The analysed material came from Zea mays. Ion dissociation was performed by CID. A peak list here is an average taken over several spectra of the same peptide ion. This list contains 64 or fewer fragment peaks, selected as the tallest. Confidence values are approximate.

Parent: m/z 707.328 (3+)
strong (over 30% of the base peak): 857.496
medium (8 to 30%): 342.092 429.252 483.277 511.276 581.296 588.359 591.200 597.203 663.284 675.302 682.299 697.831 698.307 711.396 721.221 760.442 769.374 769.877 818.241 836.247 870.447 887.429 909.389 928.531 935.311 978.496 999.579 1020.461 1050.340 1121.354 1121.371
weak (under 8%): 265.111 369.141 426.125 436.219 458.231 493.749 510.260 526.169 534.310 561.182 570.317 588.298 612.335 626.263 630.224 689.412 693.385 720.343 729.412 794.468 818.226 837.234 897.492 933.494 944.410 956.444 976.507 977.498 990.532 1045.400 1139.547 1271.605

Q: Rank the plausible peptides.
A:
#1 EDDTEMDVDAAAPATQISIK (very strong)

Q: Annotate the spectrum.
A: b3-H2O at 342.092, y8(2+) at 429.252, internal-PATQI at 511.276, y5 at 588.359, y6 at 689.412, b6 at 721.221, y7 at 760.442, b7-H2O at 818.241, b7 at 836.247, y8 at 857.496, y9 at 928.531, b8 at 935.311, y10 at 999.579, b9 at 1050.340, b10 at 1121.371

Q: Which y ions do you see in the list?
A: y5, y6, y7, y8, y9 and y10.

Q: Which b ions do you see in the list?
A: b6, b7, b8, b9 and b10.